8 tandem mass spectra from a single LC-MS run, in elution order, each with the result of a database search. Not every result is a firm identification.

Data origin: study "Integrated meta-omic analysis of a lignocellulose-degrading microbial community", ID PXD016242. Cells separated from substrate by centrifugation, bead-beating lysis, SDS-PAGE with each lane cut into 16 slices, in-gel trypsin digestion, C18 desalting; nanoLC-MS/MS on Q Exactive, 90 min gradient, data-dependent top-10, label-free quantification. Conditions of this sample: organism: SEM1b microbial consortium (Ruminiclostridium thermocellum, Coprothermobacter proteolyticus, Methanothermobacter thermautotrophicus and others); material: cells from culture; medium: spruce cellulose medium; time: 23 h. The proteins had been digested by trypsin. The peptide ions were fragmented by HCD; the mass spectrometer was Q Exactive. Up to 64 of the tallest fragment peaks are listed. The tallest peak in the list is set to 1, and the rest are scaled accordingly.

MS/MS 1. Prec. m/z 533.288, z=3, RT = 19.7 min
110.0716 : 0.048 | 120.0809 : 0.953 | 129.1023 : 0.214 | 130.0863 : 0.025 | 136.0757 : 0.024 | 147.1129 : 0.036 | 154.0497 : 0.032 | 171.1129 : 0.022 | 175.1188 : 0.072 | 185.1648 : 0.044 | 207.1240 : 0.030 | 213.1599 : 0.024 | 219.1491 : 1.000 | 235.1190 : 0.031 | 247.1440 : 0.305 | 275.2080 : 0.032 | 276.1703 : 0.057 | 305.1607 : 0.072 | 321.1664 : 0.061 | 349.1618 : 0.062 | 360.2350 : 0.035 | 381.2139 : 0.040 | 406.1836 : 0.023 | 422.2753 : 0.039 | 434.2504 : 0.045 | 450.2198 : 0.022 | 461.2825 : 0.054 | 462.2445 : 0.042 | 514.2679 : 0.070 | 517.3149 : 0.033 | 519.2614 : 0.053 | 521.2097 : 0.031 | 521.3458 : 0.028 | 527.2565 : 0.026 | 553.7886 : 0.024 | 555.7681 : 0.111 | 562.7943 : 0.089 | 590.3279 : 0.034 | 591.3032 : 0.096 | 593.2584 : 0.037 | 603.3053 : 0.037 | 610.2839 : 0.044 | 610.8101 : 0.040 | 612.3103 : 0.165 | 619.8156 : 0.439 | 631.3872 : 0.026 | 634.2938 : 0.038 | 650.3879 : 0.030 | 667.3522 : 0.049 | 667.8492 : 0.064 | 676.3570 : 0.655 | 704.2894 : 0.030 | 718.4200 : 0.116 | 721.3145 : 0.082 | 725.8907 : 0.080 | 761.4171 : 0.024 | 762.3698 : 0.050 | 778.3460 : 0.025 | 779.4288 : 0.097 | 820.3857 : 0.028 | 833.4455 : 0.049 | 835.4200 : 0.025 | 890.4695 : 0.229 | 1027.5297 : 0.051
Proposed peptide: no peptide assigned

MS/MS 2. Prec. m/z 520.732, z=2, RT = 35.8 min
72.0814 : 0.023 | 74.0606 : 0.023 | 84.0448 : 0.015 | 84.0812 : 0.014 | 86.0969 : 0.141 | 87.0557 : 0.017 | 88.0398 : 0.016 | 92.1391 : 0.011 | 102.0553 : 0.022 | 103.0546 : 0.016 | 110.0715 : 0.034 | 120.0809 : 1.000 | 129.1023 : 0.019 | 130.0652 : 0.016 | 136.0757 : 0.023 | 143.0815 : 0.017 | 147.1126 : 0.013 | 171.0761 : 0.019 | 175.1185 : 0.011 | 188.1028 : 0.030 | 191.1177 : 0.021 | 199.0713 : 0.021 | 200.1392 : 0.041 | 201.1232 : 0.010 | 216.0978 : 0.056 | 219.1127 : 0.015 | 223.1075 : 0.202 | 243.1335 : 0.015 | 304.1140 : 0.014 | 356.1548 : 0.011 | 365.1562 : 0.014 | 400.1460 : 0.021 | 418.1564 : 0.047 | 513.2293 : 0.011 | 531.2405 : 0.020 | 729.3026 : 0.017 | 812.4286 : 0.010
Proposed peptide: NTSDIESAFG
Reliability: 80%
Other contenders: anything else (confidence 20%)
Peaks accounted for: 74.06 -> imm(T); 84.04 -> imm(E-H2O); 86.10 -> imm(L/I); 87.06 -> a1; 88.04 -> imm(D); 102.06 -> imm(E); 120.08 -> imm(F); 188.10 -> a2; 191.12 -> internal-AF-CO; 199.07 -> b2-NH3; 216.10 -> b2; 219.11 -> internal-AF; 223.11 -> y2; 243.13 -> internal-IE; 304.11 -> internal-TSD; 400.15 -> b4-H2O; 418.16 -> b4; 513.23 -> b5-H2O; 531.24 -> b5; 729.30 -> b7-H2O

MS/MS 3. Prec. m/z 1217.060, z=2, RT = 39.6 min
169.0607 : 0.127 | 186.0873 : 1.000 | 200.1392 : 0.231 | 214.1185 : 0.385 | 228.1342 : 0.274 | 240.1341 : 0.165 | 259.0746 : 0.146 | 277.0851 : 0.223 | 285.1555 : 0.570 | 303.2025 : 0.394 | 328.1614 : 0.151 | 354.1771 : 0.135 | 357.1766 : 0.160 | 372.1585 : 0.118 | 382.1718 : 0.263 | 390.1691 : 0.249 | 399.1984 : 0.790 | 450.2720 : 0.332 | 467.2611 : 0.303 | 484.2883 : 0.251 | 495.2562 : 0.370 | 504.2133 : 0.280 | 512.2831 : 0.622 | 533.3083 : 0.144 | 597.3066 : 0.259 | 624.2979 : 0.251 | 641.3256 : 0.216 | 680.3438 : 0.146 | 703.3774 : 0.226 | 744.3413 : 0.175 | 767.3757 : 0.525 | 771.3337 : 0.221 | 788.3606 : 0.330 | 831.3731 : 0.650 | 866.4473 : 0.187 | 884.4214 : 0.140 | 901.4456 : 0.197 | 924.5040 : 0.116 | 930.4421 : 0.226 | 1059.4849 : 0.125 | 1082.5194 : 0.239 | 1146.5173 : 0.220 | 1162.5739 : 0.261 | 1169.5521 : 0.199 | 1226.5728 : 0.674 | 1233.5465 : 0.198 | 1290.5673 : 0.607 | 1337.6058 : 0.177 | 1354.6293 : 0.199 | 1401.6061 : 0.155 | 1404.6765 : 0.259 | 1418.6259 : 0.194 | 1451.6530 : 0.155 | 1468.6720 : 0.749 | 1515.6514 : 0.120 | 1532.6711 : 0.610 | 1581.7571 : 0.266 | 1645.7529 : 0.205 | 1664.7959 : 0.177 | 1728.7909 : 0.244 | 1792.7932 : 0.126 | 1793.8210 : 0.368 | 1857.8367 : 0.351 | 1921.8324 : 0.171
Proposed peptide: ANVNIEM(ox)INQGSSEVSMM(diox)FGVK
Reliability: 50%
Other contenders: ANVNIEM(ox)INQGSSEVSM(diox)MFGVK (confidence 40%)
From protein: Aspartokinase (Cthe_1375, A3DF78)
Peaks accounted for (best match): 169.06 -> b2-NH3; 186.09 -> b2; 200.14 -> internal-NI-CO; 214.12 -> internal-NV; 228.13 -> internal-NI; 259.07 -> internal-EM(ox)-H2O; 277.09 -> internal-EM(ox); 285.16 -> b3; 303.20 -> y3; 328.16 -> internal-NVN; 357.18 -> internal-NIE; 372.16 -> internal-IEM(ox)-H2O; 382.17 -> b4-NH3; 390.17 -> internal-IEM(ox); 399.20 -> b4; 450.27 -> y4; 484.29 -> a5; 495.26 -> b5-NH3; 504.21 -> internal-NIEM(ox); 512.28 -> b5; 624.30 -> b6-NH3; 641.33 -> b6; 744.34 -> y6; 771.33 -> b7-NH3; 788.36 -> b7; 831.37 -> y7; 884.42 -> b8-NH3; 901.45 -> b8; 930.44 -> y8; 1059.48 -> y9; 1146.52 -> y10; 1233.55 -> y11; 1290.57 -> y12; 1401.61 -> y13-NH3; 1418.63 -> y13; 1515.65 -> y14-NH3; 1532.67 -> y14; 1645.75 -> y15; 1728.79 -> y16-CH4SO; 1792.79 -> y16; 1857.84 -> y17-CH4SO; 1921.83 -> y17

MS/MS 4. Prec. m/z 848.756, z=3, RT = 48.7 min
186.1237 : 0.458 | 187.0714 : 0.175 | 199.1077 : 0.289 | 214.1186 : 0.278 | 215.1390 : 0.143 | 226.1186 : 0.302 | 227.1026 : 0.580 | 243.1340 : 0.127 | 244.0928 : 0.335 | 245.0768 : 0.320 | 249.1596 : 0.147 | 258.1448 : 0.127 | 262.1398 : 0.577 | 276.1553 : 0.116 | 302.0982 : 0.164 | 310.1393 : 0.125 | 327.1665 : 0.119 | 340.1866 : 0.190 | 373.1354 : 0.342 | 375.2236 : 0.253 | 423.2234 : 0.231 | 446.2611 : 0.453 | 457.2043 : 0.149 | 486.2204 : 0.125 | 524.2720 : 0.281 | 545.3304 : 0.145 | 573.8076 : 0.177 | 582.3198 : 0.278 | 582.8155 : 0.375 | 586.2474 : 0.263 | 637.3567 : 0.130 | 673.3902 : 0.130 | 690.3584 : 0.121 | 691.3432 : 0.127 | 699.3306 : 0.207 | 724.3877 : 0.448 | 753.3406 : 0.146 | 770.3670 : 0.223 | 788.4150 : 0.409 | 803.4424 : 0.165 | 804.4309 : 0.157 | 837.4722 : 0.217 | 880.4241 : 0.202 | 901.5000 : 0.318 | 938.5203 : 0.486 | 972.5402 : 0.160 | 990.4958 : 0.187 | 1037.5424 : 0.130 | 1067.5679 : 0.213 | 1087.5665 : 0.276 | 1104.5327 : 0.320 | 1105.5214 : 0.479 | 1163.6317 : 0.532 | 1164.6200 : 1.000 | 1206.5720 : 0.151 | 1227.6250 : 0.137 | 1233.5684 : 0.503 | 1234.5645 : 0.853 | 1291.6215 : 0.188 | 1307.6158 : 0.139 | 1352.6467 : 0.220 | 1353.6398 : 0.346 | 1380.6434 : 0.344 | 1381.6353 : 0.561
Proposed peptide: YLREQ(deam)IGEDEFPQTLSLTFEK
Reliability: 70%
Other contenders: YLREQIGEDEFPQ(deam)TLSLTFEK (confidence 15%); anything else (confidence 15%)
From protein: Bifunctional purine biosynthesis protein PurH (purH, A3DEU9)
Peaks accounted for (best match): 249.16 -> a2; 258.14 -> y2-H2O; 276.16 -> y2; 302.10 -> internal-GED; 327.17 -> internal-PQT; 423.22 -> y3; 524.27 -> y4; 573.81 -> y10-NH3++; 582.32 -> y10++; 637.36 -> y5; 691.34 -> b5; 724.39 -> y6; 804.43 -> b6; 837.47 -> y7; 938.52 -> y8; 990.50 -> b8; 1105.52 -> b9; 1163.63 -> y10; 1206.57 -> a10; 1234.56 -> b10; 1353.64 -> a11; 1381.64 -> b11

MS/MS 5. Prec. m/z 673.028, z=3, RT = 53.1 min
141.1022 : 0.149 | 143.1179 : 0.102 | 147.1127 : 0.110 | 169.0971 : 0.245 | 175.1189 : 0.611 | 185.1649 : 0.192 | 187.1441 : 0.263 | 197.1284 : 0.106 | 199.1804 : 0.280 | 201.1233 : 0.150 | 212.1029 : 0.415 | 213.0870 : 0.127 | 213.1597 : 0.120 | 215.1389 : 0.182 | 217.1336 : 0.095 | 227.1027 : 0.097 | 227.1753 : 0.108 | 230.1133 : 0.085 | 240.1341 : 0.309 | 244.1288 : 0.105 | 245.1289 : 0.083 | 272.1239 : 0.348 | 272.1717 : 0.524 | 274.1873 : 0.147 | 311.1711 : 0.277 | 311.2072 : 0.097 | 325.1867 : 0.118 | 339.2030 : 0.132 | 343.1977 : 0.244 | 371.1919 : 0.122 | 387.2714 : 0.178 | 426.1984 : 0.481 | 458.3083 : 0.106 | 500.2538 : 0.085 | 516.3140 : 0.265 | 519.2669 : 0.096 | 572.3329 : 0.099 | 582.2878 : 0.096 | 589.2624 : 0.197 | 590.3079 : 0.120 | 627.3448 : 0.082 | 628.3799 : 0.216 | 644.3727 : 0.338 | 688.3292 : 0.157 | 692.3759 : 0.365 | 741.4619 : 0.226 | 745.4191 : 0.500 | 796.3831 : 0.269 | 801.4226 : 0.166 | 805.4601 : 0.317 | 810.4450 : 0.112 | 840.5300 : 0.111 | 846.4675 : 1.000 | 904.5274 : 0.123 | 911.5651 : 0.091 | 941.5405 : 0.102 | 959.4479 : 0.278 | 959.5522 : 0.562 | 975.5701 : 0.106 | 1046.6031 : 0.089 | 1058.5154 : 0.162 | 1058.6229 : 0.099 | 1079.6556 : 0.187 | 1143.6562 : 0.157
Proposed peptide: VN(deam)GVPNVDYVLTTQELVR
Reliability: 98%
From protein: Hydrogenase, Fe-only (Cthe_0430, A3DCI9); Stretches of unproven order: V1-G3, P5-N6, V7-D8
Peaks accounted for: 175.12 -> y1; 244.13 -> a3; 272.12 -> b3; 274.19 -> y2; 311.17 -> internal-VPN; 343.20 -> a4; 371.19 -> b4; 387.27 -> y3; 426.20 -> internal-PNVD; 516.31 -> y4; 582.29 -> b6; 589.26 -> internal-PNVDY; 627.34 -> y5-NH3; 644.37 -> y5; 688.33 -> internal-PNVDYV; 745.42 -> y6; 796.38 -> b8; 846.47 -> y7; 941.54 -> y8-H2O; 959.45 -> b9; 959.55 -> y8; 1058.52 -> b10; 1058.62 -> y9

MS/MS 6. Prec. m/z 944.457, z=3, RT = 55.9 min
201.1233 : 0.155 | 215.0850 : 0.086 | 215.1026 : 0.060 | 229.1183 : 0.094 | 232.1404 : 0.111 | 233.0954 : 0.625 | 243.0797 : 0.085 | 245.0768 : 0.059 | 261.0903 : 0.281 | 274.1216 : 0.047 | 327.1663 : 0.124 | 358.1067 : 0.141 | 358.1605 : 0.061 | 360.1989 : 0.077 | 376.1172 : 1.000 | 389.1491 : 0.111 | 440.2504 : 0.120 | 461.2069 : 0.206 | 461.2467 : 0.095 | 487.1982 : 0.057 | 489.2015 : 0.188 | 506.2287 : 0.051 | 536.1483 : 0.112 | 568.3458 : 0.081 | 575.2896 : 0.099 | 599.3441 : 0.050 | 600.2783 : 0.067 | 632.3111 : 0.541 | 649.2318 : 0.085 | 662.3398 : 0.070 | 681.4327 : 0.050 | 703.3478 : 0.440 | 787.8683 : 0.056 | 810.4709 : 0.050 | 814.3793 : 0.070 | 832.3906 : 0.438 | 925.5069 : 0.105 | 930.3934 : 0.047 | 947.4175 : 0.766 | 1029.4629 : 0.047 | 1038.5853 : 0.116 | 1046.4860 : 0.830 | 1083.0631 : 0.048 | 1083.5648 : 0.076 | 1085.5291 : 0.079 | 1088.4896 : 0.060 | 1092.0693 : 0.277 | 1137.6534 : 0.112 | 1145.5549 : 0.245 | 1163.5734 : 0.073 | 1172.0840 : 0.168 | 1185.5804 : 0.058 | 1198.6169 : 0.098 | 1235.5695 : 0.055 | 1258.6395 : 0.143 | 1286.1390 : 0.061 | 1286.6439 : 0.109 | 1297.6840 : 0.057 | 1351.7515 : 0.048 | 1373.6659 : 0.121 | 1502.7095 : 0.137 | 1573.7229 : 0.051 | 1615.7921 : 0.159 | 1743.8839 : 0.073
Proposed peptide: C(cam)VDIC(cam)PTGALKLEDLVVDEAGNTQGR isolated at M+1
Reliability: 90%
From protein: Polyferredoxin protein MvhB (mvhB, Q50784); Stretches of unproven order: C1-V2, D3-I4, P6-L10, G25-R26
Peaks accounted for: 201.12 -> internal-DI-CO; 215.10 -> internal-VD; 229.12 -> internal-DI; 232.14 -> y2; 245.08 -> internal-ED; 274.12 -> internal-IC(cam); 327.17 -> internal-PTGA; 358.16 -> internal-LED; 360.20 -> y3; 389.15 -> internal-DIC(cam); 440.25 -> internal-PTGAL; 461.25 -> y4; 568.35 -> internal-PTGALK; 575.29 -> y5; 632.31 -> y6; 703.35 -> y7; 814.38 -> y8-H2O; 832.39 -> y8; 930.39 -> y9-NH3; 947.42 -> y9; 1029.46 -> y10-NH3; 1046.49 -> y10; 1083.06 -> y21-H2O++; 1083.56 -> y21-NH3++; 1092.07 -> y21++; 1145.55 -> y11; 1163.57 -> y22-NH3++; 1172.08 -> y22++; 1258.64 -> y12; 1286.14 -> y24++; 1286.64 -> y24++ 13C; 1373.67 -> y13; 1502.71 -> y14; 1615.79 -> y15; 1743.88 -> y16

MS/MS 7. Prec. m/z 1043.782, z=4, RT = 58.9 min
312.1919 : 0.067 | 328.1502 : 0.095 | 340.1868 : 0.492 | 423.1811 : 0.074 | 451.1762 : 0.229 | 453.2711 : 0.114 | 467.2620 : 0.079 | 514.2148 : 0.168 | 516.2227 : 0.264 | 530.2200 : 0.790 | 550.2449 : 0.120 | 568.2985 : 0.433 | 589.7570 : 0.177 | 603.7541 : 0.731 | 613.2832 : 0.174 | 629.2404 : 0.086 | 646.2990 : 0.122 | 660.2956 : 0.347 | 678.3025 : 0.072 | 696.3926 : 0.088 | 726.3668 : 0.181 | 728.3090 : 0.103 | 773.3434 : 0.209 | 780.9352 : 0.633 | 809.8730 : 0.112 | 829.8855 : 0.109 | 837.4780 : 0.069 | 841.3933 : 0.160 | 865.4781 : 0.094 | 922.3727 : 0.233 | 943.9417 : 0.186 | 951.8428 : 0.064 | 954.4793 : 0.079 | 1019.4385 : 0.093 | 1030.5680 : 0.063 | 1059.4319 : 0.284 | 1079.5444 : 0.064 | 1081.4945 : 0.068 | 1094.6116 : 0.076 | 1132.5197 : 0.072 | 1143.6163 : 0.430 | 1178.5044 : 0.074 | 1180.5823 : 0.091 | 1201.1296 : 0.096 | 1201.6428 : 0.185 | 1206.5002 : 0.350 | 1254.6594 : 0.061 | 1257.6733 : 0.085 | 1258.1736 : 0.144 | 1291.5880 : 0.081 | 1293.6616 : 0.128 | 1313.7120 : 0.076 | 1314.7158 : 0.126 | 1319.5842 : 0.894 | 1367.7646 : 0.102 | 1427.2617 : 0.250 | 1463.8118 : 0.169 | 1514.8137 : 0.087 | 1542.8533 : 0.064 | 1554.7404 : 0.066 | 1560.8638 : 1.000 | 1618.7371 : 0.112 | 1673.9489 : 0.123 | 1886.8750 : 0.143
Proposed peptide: C(pyrocam)GLHVQEDHFIPEIIDPETGEVLPPGSKGELVFSTITK
Reliability: 35%
Other contenders: anything else (confidence 65%)
Peaks accounted for: 328.15 -> internal-PET; 340.19 -> y6-NH3++; 423.18 -> a4; 451.18 -> b4; 453.27 -> internal-IPEI; 467.26 -> internal-PPGSK; 514.21 -> internal-PETGE; 530.22 -> b9++; 550.24 -> b5; 568.30 -> internal-PEIID; 603.75 -> b10++; 613.28 -> internal-PETGEV; 660.30 -> b11++; 678.30 -> b6; 696.39 -> y6; 773.34 -> b13++; 780.94 -> y15++; 829.89 -> b14++; 837.48 -> y16++; 922.37 -> b8; 943.94 -> b16++; 951.84 -> y27+++; 1030.57 -> y20++; 1059.43 -> b9; 1094.61 -> y10; 1143.62 -> y22++; 1178.50 -> a10; 1201.13 -> y23++; 1206.50 -> b10; 1257.67 -> y24++; 1258.17 -> y24++ 13C; 1291.59 -> a11; 1319.58 -> b11; 1427.26 -> y27++; 1463.81 -> y14; 1542.85 -> y15-H2O; 1560.86 -> y15; 1673.95 -> y16; 1886.88 -> b16

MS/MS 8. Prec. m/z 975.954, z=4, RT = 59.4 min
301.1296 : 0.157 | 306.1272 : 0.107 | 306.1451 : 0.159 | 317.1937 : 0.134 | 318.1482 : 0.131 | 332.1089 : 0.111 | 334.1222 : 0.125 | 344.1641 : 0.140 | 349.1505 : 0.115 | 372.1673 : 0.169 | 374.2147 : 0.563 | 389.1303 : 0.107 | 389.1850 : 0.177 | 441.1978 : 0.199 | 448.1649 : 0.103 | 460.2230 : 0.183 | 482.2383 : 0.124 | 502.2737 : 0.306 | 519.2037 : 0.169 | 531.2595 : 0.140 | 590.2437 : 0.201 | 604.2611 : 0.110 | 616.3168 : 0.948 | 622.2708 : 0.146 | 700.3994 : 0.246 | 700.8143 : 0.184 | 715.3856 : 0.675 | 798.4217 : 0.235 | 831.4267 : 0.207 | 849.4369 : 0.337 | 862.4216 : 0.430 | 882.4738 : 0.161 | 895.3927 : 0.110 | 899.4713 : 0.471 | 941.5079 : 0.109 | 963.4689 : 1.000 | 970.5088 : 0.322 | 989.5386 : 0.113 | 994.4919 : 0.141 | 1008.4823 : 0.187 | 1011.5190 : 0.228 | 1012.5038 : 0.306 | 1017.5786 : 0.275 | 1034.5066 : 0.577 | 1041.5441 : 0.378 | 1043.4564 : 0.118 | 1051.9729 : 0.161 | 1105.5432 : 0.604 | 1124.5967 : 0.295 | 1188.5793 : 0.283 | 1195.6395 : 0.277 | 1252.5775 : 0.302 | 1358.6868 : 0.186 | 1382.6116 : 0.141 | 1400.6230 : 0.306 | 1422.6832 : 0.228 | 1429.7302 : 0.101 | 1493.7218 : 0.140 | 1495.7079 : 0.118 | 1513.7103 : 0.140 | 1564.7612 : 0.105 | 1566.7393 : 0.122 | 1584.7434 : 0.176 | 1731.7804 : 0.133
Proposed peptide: ELTDYKVYGTDDLAMWNAYAAAGLM(diox)AATM(ox)VNQGAAR
Reliability: 40%
Other contenders: anything else (confidence 60%)
Peaks accounted for: 301.13 -> internal-WN; 306.15 -> internal-AYA; 317.19 -> y3; 332.11 -> internal-TDD; 349.15 -> internal-NAY; 372.17 -> internal-WNA; 374.21 -> y4; 389.13 -> internal-GTDD; 441.20 -> b4-H2O; 482.24 -> y9++; 502.27 -> y5; 604.26 -> b5-H2O; 616.32 -> y6; 622.27 -> b5; 700.81 -> b12++; 715.39 -> y7; 798.42 -> y8-CH4SO; 831.43 -> b7-H2O; 849.44 -> b7; 862.42 -> y8; 899.47 -> y9-CH4SO; 963.47 -> y9; 970.51 -> y10-CH4SO; 994.49 -> b8-H2O; 1012.50 -> b8; 1034.51 -> y10; 1041.54 -> y11-CH4SO; 1105.54 -> y11; 1382.61 -> b12-H2O; 1400.62 -> b12; 1495.71 -> b13-H2O; 1513.71 -> b13; 1566.74 -> b14-H2O; 1584.74 -> b14